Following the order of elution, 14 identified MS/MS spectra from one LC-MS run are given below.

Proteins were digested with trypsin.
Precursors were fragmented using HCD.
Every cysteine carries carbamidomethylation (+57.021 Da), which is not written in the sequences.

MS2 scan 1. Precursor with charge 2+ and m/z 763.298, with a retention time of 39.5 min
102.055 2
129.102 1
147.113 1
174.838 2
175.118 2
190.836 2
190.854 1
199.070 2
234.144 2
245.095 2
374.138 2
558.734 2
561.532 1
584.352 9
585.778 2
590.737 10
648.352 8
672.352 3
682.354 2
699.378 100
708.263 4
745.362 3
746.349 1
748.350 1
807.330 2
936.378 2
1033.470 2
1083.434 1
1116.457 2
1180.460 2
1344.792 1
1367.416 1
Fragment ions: y1 at 147.113, y2 at 234.144, y6 at 708.263, y7 at 807.330, y8 at 936.378, y10 at 1180.460, y10(2+) at 590.737, y1-H2O at 129.102, y10-CH4SO(2+) at 558.734, b2-H2O at 199.070, a1 at 102.055
Rank 1: ESEPM[Oxidation]EVDEDDSK, probability 0.99
Intensity explained: 17%
Measured neutral mass: 1524.581 Da

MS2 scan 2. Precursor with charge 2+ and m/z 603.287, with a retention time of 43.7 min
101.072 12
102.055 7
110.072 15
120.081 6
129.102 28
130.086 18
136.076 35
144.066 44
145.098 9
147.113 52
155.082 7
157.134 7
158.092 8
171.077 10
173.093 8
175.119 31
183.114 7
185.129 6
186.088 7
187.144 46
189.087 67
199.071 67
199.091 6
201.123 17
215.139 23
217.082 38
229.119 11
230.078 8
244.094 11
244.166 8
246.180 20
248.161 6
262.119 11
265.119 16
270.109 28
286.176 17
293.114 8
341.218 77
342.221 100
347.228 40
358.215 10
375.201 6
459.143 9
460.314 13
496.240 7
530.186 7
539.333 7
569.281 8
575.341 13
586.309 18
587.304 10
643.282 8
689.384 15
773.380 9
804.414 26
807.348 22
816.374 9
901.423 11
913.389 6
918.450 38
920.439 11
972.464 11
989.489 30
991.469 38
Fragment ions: y1 at 147.113, y2 at 246.180, y3 at 347.228, y4 at 460.314, y5 at 575.341, y6 at 689.384, y7 at 804.414, y8 at 918.450, y9 at 989.489, b2 at 217.082, y1-H2O at 129.102, y1-NH3 at 130.086, y8-NH3 at 901.423, y9-NH3 at 972.464, b2-H2O at 199.071, b3-H2O at 270.109, a2 at 189.087, internal-NDND at 459.143
Rank 1: DTANDNDITVK, probability 0.99
Intensity explained: 41%
Measured neutral mass: 1204.559 Da

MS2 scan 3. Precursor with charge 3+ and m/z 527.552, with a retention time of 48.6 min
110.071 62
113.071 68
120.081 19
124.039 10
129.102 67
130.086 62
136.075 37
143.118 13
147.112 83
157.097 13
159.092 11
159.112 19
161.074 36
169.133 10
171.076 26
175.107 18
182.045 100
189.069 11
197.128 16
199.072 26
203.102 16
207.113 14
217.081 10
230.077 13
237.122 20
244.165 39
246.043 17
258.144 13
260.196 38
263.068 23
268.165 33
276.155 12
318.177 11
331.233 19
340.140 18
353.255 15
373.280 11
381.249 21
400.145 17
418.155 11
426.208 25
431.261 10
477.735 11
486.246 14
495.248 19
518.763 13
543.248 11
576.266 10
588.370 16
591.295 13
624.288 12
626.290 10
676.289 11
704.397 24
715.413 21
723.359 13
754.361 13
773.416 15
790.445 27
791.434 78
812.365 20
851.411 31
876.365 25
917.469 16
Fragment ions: y1 at 147.112, y5 at 543.248, y7 at 876.365, b2 at 189.069, y1-H2O at 129.102, y1-NH3 at 130.086, y6-CH4SO at 626.290, y7-CH4SO at 812.365, a2 at 161.074, H immonium at 110.071, W immonium at 159.092
Rank 1: GMNDSTVWM[Oxidation]SHGDK, probability 0.90
Intensity explained: 26%
Measured neutral mass: 1579.634 Da

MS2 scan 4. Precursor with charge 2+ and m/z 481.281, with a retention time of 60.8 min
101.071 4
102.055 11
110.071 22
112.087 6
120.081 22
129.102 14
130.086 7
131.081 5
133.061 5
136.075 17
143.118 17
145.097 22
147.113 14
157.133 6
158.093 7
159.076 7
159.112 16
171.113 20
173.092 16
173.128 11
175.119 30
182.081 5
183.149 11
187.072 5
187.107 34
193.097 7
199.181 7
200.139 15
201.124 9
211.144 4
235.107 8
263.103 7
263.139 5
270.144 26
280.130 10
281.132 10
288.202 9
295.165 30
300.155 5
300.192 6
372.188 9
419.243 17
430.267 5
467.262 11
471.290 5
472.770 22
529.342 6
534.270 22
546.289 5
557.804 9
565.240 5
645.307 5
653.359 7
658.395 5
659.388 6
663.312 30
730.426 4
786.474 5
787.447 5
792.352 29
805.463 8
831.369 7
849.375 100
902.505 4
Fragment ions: y1 at 175.119, y5 at 529.342, y6 at 658.395, y7 at 805.463, b5 at 659.388, b6 at 730.426, b7 at 787.447, y1-NH3 at 158.093, precursor-NH3(2+) at 472.770, E immonium at 102.055, R-NH3 immonium at 112.087, F immonium at 120.081
Rank 1: RFELLAGR, probability 0.90
Intensity explained: 16%
Measured neutral mass: 960.547 Da

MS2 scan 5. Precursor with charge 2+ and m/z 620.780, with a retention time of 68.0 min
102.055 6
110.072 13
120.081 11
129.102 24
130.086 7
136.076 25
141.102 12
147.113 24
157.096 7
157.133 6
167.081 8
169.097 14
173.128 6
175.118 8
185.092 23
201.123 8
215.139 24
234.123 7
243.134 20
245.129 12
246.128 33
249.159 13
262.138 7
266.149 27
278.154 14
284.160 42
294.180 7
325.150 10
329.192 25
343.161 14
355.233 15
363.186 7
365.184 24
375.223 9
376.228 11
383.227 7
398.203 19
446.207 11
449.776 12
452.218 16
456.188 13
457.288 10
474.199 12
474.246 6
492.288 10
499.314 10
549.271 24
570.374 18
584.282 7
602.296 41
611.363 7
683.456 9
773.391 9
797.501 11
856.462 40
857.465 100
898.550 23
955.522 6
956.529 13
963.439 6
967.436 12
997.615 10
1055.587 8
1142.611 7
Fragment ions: y1 at 147.113, y2 at 294.180, y9 at 967.436, b4 at 474.199, y1-H2O at 129.102, y1-NH3 at 130.086, b4-H2O at 456.188, a2 at 246.128, a4 at 446.207, E immonium at 102.055, F immonium at 120.081
Rank 1: CLAEDSVGDFK, probability 0.85; else PSFECASSLDK, probability 0.05
Intensity explained: 16%
Measured neutral mass: 1239.545 Da
Likely interfering peptide: EIVTNILKPGR (2+, m/z 620.38): y1 at 175.118, b2 at 243.134, y3 at 329.192, y4 at 457.288, y5 at 570.374, y6 at 683.456, y7 at 797.501, y8 at 898.550, y9 at 997.615

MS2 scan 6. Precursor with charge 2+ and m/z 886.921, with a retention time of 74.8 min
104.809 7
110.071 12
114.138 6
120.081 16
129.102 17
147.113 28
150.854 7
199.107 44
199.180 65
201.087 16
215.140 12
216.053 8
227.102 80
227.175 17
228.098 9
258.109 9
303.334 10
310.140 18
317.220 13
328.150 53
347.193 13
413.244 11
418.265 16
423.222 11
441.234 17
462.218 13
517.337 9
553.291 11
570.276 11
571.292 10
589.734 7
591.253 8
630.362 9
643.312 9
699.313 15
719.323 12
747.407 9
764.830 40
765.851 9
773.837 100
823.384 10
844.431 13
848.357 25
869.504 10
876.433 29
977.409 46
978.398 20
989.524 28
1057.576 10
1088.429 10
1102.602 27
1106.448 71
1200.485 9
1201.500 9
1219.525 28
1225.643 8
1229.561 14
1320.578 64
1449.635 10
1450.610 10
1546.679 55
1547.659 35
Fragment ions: y1 at 147.113, y3 at 347.193, y4 at 462.218, y5 at 591.253, y6 at 719.323, y7 at 848.357, y8 at 977.409, y9 at 1106.448, y10 at 1219.525, y11 at 1320.578, y12 at 1449.635, y13 at 1546.679, y13(2+) at 773.837, b2 at 227.175, y1-H2O at 129.102, y9-H2O at 1088.429, y10-H2O at 1201.500, y13-H2O(2+) at 764.830, a2 at 199.180, internal-PE-CO at 199.107, internal-AE at 201.087, internal-TL at 215.140, internal-PE at 227.102, internal-EQ at 258.109, internal-PET-H2O at 310.140, internal-PET at 328.150, internal-IPET at 441.234, internal-PETLE at 570.276
Rank 1: IIPETLEEEQEDAEK, probability 0.99
Intensity explained: 67%
Measured neutral mass: 1771.827 Da

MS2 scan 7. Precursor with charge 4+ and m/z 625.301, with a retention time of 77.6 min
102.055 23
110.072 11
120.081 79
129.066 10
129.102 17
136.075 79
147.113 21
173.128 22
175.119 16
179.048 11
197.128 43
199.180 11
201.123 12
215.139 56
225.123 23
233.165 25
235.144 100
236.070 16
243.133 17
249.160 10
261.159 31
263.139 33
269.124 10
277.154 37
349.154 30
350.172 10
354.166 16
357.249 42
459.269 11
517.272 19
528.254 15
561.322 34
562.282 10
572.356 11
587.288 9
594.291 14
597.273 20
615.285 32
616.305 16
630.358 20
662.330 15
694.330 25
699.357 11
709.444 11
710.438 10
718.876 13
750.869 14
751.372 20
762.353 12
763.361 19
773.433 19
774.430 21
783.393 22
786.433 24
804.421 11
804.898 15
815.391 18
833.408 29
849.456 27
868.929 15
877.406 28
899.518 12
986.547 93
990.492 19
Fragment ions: y1 at 147.113, y14(2+) at 804.898, y15(2+) at 833.408, y16(2+) at 868.929, b5 at 528.254, b6 at 615.285, b7 at 762.353, y1-H2O at 129.102, b6-H2O at 597.273, a6 at 587.288, E immonium at 102.055, H immonium at 110.072, F immonium at 120.081
Rank 1: RADANSFAGPNLDDHQEDLLATK, probability 0.90
Intensity explained: 20%
Measured neutral mass: 2497.175 Da

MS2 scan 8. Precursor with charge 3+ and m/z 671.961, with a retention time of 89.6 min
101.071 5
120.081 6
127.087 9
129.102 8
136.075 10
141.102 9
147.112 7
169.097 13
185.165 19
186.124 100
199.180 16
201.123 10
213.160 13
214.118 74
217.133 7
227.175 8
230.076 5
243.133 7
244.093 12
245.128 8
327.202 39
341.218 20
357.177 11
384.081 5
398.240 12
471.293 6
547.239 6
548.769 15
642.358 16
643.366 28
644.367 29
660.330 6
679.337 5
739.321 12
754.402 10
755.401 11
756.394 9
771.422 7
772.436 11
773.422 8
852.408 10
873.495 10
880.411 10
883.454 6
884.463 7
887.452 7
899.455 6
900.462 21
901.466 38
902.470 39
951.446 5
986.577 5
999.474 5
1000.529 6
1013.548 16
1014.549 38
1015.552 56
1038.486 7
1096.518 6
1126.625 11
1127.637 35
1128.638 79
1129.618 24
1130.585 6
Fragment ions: y5 at 679.337, y7 at 880.411, y8 at 951.446, y9 at 1038.486, b2 at 243.133, F immonium at 120.081
Rank 1: LEETCDDISASNDELFR, probability 0.90
Intensity explained: 4%
Measured neutral mass: 2012.861 Da

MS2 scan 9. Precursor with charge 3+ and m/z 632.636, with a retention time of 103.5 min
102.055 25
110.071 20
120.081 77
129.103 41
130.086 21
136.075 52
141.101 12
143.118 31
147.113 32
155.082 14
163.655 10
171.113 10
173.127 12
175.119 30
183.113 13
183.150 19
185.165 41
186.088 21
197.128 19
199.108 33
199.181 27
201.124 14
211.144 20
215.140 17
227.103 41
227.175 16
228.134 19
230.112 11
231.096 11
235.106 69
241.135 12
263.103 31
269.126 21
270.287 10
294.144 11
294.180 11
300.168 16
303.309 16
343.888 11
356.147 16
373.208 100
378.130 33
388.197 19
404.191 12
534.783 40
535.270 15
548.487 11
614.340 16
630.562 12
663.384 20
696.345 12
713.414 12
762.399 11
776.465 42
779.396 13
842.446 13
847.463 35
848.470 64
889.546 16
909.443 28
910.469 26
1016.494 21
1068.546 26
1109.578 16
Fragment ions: y1 at 147.113, y3 at 373.208, y7 at 713.414, y10 at 1068.546, y10(2+) at 534.783, b2 at 263.103, b3 at 378.130, y1-H2O at 129.103, y1-NH3 at 130.086, a2 at 235.106, internal-PEE at 356.147, E immonium at 102.055, F immonium at 120.081, Y immonium at 136.075
Rank 1: DFDYSVTPEEGALVPEK, probability 0.90
Intensity explained: 37%
Measured neutral mass: 1894.886 Da

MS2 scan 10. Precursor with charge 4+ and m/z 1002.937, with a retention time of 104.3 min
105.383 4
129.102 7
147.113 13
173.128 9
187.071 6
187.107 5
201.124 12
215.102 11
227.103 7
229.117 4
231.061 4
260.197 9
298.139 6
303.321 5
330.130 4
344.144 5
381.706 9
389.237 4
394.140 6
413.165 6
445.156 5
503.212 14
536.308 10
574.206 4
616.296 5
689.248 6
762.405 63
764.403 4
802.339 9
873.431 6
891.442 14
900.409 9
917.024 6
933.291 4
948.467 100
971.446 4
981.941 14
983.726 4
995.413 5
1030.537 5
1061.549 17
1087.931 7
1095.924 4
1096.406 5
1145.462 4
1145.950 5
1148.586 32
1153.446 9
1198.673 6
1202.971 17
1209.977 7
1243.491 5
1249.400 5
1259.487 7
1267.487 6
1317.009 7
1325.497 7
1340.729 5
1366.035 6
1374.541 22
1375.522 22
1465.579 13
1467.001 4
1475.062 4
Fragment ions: y1 at 147.113, y2 at 260.197, y3 at 389.237, y4 at 536.308, y6 at 762.405, y6(2+) at 381.706, y7 at 891.442, y8 at 948.467, y9 at 1061.549, y10 at 1148.586, b2 at 215.102, b3 at 330.130, b4 at 445.156, b5 at 574.206, b8 at 933.291, b11 at 1249.400, b12(2+) at 689.248, b17(2+) at 995.413, b19(2+) at 1087.931, b20(2+) at 1145.462, b21(2+) at 1202.971, b23(2+) at 1317.009, b24(2+) at 1374.541, y1-H2O at 129.102, y7-H2O at 873.431, b24-NH3(2+) at 1366.035, b26-H2O(2+) at 1465.579, a2 at 187.107, internal-LS-CO at 173.128, internal-GE at 187.071, internal-LS at 201.124, internal-EP at 227.103, internal-DI at 229.117, internal-DD at 231.061, internal-DDI at 344.144, internal-GEPE at 413.165, internal-EPEF at 503.212, internal-PEFEI at 616.296
Rank 1: VDDDEDEDNSDKKPCQVANDDIDDLSLGEPEFEIK, probability 0.99
Intensity explained: 73%
Measured neutral mass: 4007.719 Da

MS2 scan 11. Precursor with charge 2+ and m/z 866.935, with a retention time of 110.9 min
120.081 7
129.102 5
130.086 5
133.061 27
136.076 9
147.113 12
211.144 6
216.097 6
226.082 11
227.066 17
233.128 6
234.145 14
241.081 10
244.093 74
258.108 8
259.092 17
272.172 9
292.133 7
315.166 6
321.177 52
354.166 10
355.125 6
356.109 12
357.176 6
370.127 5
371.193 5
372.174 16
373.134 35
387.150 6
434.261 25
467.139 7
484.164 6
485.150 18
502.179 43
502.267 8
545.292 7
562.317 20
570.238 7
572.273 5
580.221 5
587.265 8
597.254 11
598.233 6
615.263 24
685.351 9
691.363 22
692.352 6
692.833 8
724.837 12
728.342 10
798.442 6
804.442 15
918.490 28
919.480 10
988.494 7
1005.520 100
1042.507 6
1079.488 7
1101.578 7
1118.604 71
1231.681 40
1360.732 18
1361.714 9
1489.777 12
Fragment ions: y1 at 147.113, y2 at 234.145, y3 at 321.177, y4 at 434.261, y5 at 562.317, y6 at 691.363, y7 at 804.442, y8 at 918.490, y9 at 1005.520, y10 at 1118.604, y11 at 1231.681, y12 at 1360.732, y13 at 1489.777, b2 at 244.093, b3 at 373.134, b4 at 502.179, b5 at 615.263, b6 at 728.342, b9 at 1042.507, y1-H2O at 129.102, y1-NH3 at 130.086, y5-NH3 at 545.292, y9-NH3 at 988.494, y10-NH3 at 1101.578, b2-H2O at 226.082, b2-NH3 at 227.066, b3-H2O at 355.125, b3-NH3 at 356.109, b4-H2O at 484.164, b4-NH3 at 485.150, b5-H2O at 597.254, b5-NH3 at 598.233, a2 at 216.097, a5 at 587.265, internal-EE-H2O at 241.081, internal-QE at 258.108, internal-EE at 259.092, internal-LSN at 315.166, internal-EEL-H2O at 354.166, internal-NLE at 357.176, internal-LEQ at 371.193, internal-EEL at 372.174, internal-QEE at 387.150
Rank 1: DQEELLSNLEQISSK, probability 0.99
Intensity explained: 83%
Measured neutral mass: 1731.855 Da

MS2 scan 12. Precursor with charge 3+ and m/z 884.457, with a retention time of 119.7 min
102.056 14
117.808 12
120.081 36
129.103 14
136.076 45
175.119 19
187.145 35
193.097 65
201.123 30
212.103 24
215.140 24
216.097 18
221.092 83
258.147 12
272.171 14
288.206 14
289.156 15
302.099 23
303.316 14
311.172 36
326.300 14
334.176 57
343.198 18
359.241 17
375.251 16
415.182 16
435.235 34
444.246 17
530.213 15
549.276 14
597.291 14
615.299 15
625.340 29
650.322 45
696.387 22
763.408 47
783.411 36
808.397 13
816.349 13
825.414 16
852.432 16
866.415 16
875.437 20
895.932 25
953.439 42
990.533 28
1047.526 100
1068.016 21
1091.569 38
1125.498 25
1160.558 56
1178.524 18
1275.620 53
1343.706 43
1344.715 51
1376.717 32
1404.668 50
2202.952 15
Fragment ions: y1 at 175.119, y3 at 435.235, y4 at 549.276, y5 at 650.322, y6 at 763.408, y8 at 990.533, y9 at 1091.569, y12 at 1376.717, b2 at 215.140, b3 at 343.198, b4 at 444.246, b12 at 1275.620, a2 at 187.145, E immonium at 102.056, Y immonium at 136.076
Rank 1: TIQTLTTSQDSVGEVTNLLTNPYR, probability 0.90
Intensity explained: 28%
Measured neutral mass: 2650.349 Da

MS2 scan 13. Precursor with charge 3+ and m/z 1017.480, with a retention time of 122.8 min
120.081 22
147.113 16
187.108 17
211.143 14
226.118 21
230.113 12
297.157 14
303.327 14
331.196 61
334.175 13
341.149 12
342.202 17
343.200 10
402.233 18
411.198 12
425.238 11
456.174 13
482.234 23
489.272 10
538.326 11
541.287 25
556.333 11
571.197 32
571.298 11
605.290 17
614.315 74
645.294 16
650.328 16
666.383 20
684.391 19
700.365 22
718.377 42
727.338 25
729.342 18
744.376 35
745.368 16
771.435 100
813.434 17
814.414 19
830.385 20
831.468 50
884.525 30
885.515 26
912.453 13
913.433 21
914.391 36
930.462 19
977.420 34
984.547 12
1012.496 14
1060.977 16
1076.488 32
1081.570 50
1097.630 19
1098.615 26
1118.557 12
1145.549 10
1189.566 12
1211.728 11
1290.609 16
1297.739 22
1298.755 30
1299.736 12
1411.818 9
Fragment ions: y1 at 147.113, y3 at 331.196, y4 at 402.233, y6 at 614.315, y7 at 729.342, y8 at 830.385, y9 at 977.420, y10 at 1076.488, y11 at 1189.566, y12 at 1290.609, y19(2+) at 1060.977, b2 at 187.108, b9 at 930.462, y10-CH4SO at 1012.496, b7-H2O at 650.328, b9-H2O at 912.453, b9-NH3 at 913.433, internal-PQA at 297.157, internal-AYV at 334.175, internal-PQAN at 411.198, internal-PQDD at 456.174, internal-PQANA at 482.234, internal-PQDDD at 571.197, internal-PQANAY at 645.294, F immonium at 120.081
Rank 1: SVPQANAYVPQDDDLFTLVM[Oxidation]TDPDAPSK, probability 0.90
Intensity explained: 39%
Measured neutral mass: 3049.418 Da

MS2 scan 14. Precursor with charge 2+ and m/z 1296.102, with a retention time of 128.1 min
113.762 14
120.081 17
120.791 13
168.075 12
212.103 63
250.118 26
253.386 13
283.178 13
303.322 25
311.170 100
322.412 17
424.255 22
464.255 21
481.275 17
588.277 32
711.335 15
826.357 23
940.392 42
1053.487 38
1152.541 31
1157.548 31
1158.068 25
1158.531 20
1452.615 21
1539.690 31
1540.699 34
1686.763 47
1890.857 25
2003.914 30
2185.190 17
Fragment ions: y6 at 711.335, y7 at 826.357, y8 at 940.392, y9 at 1053.487, y10 at 1152.541, y14 at 1539.690, y15 at 1686.763, y17 at 1890.857, y18 at 2003.914, y21(2+) at 1157.548, b5 at 588.277, a2 at 250.118, internal-PN at 212.103, internal-PNV at 311.170, internal-PNVL at 424.255, internal-PNVLG at 481.275, F immonium at 120.081, y14 isotope at 1540.699
Rank 1: NYPNVLGFFSGNEVINDQSDYAK, probability 0.90
Intensity explained: 75%
Measured neutral mass: 2590.189 Da